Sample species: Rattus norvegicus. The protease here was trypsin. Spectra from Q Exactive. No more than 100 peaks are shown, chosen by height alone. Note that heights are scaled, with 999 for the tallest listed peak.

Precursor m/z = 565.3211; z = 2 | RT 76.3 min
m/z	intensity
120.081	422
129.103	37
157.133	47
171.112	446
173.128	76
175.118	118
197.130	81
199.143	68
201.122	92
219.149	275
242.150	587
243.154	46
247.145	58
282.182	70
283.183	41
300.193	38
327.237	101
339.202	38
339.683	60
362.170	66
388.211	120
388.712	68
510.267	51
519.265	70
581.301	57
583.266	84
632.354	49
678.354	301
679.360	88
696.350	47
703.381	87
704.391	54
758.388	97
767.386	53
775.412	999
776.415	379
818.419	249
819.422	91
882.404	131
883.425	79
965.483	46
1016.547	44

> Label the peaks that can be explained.
y1 +R	175.118
y4 +FST	510.267
y5 +A	581.301
y6 +P	678.354
y6 2+	339.683
y7 +P	775.412
y7 2+	388.211
y10 +GAL	1016.547
b2 +LG	171.112
b3 +A	242.150
y7-NH3	758.388
internal ALP	282.182
internal GALP	339.202
immonium F	120.081
b3 13C	243.154
y7 2+ 13C	388.712
y6 13C	679.360
y7 13C	776.415

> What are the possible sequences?
LGALPPAFSTR
Confidence: 99%
Further peaks fit a co-eluting peptide: VFDAIM(ox)NFR (2+), giving b2 247.145, b3 362.170, y4 583.266, y5 696.350, y6 767.386